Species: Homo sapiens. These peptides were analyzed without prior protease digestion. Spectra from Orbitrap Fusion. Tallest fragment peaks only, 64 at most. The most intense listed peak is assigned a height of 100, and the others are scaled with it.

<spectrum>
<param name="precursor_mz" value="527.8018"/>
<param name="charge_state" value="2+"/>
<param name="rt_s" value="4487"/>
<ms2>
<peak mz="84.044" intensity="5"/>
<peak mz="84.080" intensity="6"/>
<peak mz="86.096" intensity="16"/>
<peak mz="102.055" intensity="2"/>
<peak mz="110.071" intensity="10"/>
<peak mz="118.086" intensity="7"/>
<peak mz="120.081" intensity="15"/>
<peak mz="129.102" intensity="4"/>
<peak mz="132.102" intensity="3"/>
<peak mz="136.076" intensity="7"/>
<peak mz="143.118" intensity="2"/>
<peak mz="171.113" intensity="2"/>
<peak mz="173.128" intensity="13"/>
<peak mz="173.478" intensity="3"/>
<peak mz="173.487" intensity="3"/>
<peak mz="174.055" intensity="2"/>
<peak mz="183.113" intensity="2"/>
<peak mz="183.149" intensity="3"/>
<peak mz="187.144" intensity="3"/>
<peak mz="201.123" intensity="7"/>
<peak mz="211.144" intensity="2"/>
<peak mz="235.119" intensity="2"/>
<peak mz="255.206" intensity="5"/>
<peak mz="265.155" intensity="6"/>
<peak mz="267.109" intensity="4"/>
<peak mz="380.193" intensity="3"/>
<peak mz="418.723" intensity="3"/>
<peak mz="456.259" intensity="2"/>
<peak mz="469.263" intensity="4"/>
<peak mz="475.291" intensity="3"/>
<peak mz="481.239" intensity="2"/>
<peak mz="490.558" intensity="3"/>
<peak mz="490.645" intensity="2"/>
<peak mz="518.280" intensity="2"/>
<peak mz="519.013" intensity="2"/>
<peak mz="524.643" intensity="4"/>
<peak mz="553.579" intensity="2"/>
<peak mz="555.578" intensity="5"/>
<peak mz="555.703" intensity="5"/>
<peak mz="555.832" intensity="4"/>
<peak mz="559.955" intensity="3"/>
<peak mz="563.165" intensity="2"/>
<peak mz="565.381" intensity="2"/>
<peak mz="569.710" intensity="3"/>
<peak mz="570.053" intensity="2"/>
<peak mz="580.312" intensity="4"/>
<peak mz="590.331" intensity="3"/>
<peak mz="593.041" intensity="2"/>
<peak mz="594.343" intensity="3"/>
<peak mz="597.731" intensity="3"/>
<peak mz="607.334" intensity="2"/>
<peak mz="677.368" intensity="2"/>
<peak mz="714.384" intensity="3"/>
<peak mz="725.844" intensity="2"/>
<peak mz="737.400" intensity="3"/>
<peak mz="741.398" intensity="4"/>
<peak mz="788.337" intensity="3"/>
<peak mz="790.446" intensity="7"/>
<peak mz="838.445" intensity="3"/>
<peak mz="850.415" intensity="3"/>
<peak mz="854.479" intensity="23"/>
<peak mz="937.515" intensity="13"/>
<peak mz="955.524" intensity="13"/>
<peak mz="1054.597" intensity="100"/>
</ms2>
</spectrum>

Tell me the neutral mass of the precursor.
With 1.00728 as the proton mass, (m/z − 1.00728) × 2 = 1053.589 Da.

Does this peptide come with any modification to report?
Negative.

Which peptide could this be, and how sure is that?
1. VTLEHPLFV, probability 99%

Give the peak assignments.
- imm(E-H2O), 84.044
- imm(L/I), 86.096
- imm(E), 102.055
- imm(H), 110.071
- y1, 118.086
- imm(F), 120.081
- a2, 173.128
- b2-H2O, 183.113
- b2, 201.123
- y2, 265.155
- internal LEH, 380.193
- b8^2+, 469.263
- y4, 475.291
- internal TLEH, 481.239
- b5, 580.312
- b6, 677.368
- y6, 741.398
- b7, 790.446
- y7, 854.479
- b8, 937.515
- y8, 955.524
- p, 1054.597

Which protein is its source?
DNA (cytosine-5)-methyltransferase 3A (DNMT3A, Q9Y6K1), residues 502 to 510.

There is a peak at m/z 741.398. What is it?
For m/z 741.398, the assignment is y6: the last 6 residues (EHPLFV), charge 1+.

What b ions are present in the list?
b2, b5, b6, b7 and b8.

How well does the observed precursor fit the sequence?
That is an error of +3.0 ppm, since the calculated m/z is 527.8002.